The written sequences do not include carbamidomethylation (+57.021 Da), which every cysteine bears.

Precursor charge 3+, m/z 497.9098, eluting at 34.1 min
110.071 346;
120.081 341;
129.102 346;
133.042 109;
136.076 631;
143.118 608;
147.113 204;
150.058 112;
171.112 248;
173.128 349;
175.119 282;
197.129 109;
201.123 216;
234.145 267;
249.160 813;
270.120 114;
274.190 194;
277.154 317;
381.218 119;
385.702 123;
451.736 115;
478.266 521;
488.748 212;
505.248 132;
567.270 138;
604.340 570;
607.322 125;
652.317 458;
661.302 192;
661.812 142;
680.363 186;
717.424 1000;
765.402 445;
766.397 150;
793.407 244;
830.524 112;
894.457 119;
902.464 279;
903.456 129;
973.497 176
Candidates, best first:
* AVSTCAHLFWSGR (0.99)
Precursor error: -0.9 ppm
Intensity explained: 34%
Cleavages seen: 8 of 12
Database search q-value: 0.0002
Protein match: Vacuolar protein sorting-associated protein 35 (VPS35, Q2HJG5)
Residues: 669-681
Measured neutral mass: 1490.708 Da
Order not shown by the fragments: A1-V2, S3-T4, W10-G12
Marked peaks: 110.071 = imm(H); 120.081 = imm(F); 133.042 = imm(C(cam)); 143.118 = a2; 171.112 = b2; 175.119 = y1; 451.736 = y7^2; 505.248 = y4; 567.270 = y9^2; 652.317 = y5; 661.302 = y11^2; 765.402 = y6; 902.464 = y7; 973.497 = y8

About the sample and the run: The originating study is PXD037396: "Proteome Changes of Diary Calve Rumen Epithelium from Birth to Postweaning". The analysed material came from Bos taurus. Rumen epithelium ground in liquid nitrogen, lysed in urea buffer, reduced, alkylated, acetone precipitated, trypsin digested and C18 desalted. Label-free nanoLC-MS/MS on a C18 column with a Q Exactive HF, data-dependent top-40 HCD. Experimental condition: strain: Holstein; material: rumen epithelium. The sample was digested using trypsin. Spectra from Q Exactive HF, fragmentation method HCD.